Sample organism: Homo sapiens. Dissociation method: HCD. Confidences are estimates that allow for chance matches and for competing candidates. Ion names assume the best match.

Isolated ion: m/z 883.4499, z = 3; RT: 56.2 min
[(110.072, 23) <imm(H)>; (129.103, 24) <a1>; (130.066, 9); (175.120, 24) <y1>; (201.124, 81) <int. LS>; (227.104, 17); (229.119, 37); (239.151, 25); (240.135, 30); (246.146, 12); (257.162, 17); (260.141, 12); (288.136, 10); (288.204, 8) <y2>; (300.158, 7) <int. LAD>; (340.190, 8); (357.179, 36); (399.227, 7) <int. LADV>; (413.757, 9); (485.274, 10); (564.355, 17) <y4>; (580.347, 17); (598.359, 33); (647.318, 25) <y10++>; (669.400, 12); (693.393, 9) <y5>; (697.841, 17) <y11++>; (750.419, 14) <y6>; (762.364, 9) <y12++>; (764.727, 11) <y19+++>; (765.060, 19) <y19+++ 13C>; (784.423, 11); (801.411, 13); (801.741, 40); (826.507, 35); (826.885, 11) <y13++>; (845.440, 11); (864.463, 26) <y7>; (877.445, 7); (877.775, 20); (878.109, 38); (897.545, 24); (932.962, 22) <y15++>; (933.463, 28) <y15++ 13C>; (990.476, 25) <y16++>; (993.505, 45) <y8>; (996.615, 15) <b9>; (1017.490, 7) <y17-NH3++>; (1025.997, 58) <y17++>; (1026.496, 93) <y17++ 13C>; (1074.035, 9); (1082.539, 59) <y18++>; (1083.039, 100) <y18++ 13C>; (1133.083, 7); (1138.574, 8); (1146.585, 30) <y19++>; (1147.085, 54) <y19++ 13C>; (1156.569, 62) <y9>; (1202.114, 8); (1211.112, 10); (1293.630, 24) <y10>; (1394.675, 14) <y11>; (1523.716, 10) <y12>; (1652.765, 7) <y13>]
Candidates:
1. [Carbamyl]-ILSKLADVLEETHYENGEYIIR	90%
Mods: carbamylation on the N-terminus
Chemical formula: C118H186N30O39
Theoretical neutral mass: 2647.3493 Da
Error: -8.1 ppm
Intensity explained: 65%
Cleavages seen: 17 of 21
From protein: cGMP-dependent protein kinase 1 (PRKG1, Q13976)
Residues: 229-250
Taxon: Homo sapiens
Measured neutral mass: 2647.328 Da
Order not shown by the fragments: I1-S3, V8-L9, Y19-I20